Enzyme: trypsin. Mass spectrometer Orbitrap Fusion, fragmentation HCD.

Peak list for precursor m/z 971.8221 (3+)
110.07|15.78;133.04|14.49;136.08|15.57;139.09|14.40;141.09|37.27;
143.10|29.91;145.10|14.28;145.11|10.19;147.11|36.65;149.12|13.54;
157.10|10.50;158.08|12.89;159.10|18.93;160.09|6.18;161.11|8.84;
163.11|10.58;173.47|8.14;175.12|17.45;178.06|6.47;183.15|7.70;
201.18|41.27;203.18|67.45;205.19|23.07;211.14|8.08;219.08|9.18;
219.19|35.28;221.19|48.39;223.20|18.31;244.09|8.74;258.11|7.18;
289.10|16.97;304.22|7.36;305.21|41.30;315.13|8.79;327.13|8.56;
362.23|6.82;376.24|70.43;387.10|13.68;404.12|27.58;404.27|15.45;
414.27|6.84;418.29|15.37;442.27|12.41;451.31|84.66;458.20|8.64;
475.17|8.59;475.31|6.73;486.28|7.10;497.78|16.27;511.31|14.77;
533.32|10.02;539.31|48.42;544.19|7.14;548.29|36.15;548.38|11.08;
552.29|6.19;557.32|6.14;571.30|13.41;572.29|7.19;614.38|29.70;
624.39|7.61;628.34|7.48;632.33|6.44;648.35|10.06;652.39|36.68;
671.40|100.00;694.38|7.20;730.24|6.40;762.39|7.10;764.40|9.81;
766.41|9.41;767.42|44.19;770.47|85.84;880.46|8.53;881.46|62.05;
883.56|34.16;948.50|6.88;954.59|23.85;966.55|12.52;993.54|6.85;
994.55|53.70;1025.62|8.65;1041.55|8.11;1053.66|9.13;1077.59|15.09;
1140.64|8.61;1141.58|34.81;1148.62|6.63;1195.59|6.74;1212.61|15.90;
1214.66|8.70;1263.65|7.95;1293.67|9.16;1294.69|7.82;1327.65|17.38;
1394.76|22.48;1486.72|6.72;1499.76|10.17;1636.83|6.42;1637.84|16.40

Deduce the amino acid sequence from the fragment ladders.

The precursor ion at m/z 971.8221 carries charge 3+, so its neutral mass is 2912.444 Da.

The y ladder begins at 19.018 (water plus a proton) and is read from the C-terminus:
y1 451.31: +432.29 = K(+304.21)
y2 614.38: +163.07 = Y
y3 671.40: +57.02 = G
y4 770.47: +99.07 = V
y5 883.56: +113.09 = L/I
y6 954.59: +71.03 = A
y7 1025.62: +71.03 = A
y8 1140.64: +115.02 = D
From the last y ion up to MH+: 1772.81 = an unassigned stretch

The b series is read from the N-terminus and starts from a proton (1.007):
b1 376.24: +375.23 = A with the terminal +304.21
b2 539.31: +163.07 = Y
b3 652.39: +113.08 = L/I
b4 767.42: +115.03 = D
b5 881.46: +114.04 = N
b6 994.55: +113.09 = L/I
b7 1141.58: +147.03 = M(+15.99)
b8 1212.61: +71.03 = A
b9 1327.65: +115.04 = D

From b 1327.65, y 1140.64 and the neutral mass: 446.17 = an unassigned stretch

Together the steps give [+304.2054]-AYLDNLM[+15.9949]AD[446.17 Da]DAALVGYK[+304.2054], with each open stretch written as its mass. Any L could be I.

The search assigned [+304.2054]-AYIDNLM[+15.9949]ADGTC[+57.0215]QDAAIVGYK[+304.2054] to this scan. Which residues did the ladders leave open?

The gap of 446.17 is GTC[+57.0215]Q, calculated 446.158.
Peptide mass: 2912.451 Da (calculated).

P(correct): 99%
Assigned peaks: 671.40 is y3 | 770.47 is y4 | 451.31 is y1 | 376.24 is b1 | 881.46 is b5 | 994.55 is b6 | 539.31 is b2 | 767.42 is b4 | 652.39 is b3 | 1141.58 is b7 | 883.56 is y5 | 614.38 is y2 | 404.12 is internal C[+57.0215]QD | 954.59 is y6 | 1327.65 is b9 | 289.10 is internal C[+57.0215]Q | 1212.61 is b8 | 136.08 is imm. Y | 1077.59 is b7-CH4SO | 511.31 is a2 | 133.04 is imm. C(cam) | 966.55 is a6 | 157.10 is internal VG | 219.08 is internal M[+15.9949]A | 315.13 is internal QDA | 244.09 is internal QD | 1025.62 is y7 | 1140.64 is y8 | 1263.65 is b9-CH4SO | 624.39 is a3 | 258.11 is internal DAA | 1195.59 is b8-NH3 | 1148.62 is b8-CH4SO